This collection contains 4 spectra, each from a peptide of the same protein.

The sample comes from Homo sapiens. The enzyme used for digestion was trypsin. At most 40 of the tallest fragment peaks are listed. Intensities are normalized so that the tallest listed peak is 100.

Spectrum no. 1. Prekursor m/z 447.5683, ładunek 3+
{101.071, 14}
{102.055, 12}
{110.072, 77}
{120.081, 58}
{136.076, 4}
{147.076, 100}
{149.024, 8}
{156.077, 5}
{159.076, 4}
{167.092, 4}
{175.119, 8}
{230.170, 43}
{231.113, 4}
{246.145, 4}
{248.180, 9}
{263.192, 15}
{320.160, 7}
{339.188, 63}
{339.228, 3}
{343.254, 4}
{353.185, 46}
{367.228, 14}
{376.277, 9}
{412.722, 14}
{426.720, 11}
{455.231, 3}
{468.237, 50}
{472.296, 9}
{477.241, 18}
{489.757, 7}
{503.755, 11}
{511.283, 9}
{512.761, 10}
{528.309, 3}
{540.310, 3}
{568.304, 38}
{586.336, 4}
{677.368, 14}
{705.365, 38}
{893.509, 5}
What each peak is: {"y_1 +Q": 147.076, "y_2 +V": 246.145, "b_1 +(+229.16)-H": 367.228, "b_3 +SG": 511.283, "b_4 +G": 568.304, "b_5 +H": 705.365, "b_5^2": 353.185, "b_6^2 +F": 426.720, "b_7^2 +T": 477.241, "b_8^2 +A": 512.761, "b_7-H2O^2": 468.237, "b_8-H2O^2": 503.755, "a_4": 540.310, "a_5": 677.368, "FTA internal": 320.160, "Q immonium": 101.071, "H immonium": 110.072, "F immonium": 120.081, "tag ion": 230.170}
Potential peptides:
* (+229.16)-HSGGHFTAAVQ [almost certain]

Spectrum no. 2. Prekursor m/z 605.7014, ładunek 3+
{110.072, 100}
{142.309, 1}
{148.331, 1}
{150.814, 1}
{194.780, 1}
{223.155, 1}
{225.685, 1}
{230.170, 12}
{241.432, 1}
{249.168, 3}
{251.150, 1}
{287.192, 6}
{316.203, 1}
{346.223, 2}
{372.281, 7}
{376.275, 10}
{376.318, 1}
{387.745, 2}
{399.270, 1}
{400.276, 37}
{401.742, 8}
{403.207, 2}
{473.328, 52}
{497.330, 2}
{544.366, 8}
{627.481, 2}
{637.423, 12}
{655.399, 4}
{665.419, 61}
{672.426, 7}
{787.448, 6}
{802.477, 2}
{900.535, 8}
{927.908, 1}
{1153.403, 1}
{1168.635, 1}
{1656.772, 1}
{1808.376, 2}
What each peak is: {"y_1 +K(+229.16)": 376.275, "y_2 +P": 473.328, "y_3 +A": 544.366, "y_4 +Q": 672.426, "y_5 +D": 787.448, "y_6 +L": 900.535, "b_1 +(+229.16)-G": 287.192, "b_2 +I": 400.276, "b_3 +P": 497.330, "b_5 +PA": 665.419, "b_6 +H": 802.477, "b_6^2": 401.742, "y_4-NH3": 655.399, "a_2": 372.281, "a_5": 637.423, "HI-CO internal": 223.155, "HI internal": 251.150, "PPAH internal": 403.207, "H immonium": 110.072, "tag ion": 230.170}
Potential peptides:
* (+229.16)-GIPPAHILDQAPK(+229.16) [almost certain]

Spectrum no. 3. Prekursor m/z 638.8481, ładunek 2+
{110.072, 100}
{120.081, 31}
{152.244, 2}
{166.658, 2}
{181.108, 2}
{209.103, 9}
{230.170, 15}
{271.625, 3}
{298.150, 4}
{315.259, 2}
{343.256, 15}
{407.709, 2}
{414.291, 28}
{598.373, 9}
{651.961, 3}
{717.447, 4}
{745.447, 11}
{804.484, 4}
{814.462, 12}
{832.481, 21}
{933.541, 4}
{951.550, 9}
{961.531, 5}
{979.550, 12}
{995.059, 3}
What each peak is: {"y_3 +HAA": 298.150, "b_1 +(+229.16)-L": 343.256, "b_2 +A": 414.291, "b_4 +PS": 598.373, "b_5 +F": 745.447, "b_6 +S": 832.481, "b_7 +F": 979.550, "b_6-H2O": 814.462, "b_7-H2O": 961.531, "a_1": 315.259, "a_5": 717.447, "a_6": 804.484, "a_7": 951.550, "HA-CO internal": 181.108, "HA internal": 209.103, "H immonium": 110.072, "F immonium": 120.081, "tag ion": 230.170}
Potential peptides:
* (+229.16)-LAPSFSFHAA [almost certain]

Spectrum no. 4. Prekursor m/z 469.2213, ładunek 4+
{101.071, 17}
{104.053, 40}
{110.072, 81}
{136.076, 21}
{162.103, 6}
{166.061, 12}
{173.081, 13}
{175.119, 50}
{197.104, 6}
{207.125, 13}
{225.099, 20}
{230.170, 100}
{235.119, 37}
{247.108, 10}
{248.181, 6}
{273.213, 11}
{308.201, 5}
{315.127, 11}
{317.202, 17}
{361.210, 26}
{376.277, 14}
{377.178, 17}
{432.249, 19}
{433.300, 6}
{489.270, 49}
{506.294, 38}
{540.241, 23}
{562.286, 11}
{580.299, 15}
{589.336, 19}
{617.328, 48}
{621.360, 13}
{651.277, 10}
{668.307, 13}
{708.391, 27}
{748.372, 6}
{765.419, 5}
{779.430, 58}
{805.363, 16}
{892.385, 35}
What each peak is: {"y_1 +R": 175.119, "y_3 +SD": 377.178, "y_4 +Y": 540.241, "y_5 +Q": 668.307, "y_6 +H": 805.363, "y_7 +S": 892.385, "b_1 +(+229.16)-M": 361.210, "b_2 +A": 432.249, "b_3 +G": 489.270, "b_4 +Q": 617.328, "b_5 +M": 748.372, "y_5-NH3": 651.277, "a_4": 589.336, "HS-CO internal": 197.104, "PH-CO internal": 207.125, "HS internal": 225.099, "PH internal": 235.119, "Q immonium": 101.071, "M immonium": 104.053, "H immonium": 110.072, "Y immonium": 136.076, "tag ion": 230.170}
Potential peptides:
* (+229.16)-MAGQMPHSHQYSDR [almost certain]

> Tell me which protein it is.
Dual specificity tyrosine-phosphorylation-regulated kinase 1A (DYRK1A, Q13627).

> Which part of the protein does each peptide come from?
LAPSFSFHAA (17-26), MAGQMPHSHQYSDR (30-43), GIPPAHILDQAPK (378-390), HSGGHFTAAVQ (537-547).

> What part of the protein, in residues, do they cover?
The sequence coverage is 48 of 763 residues, equal to 6%.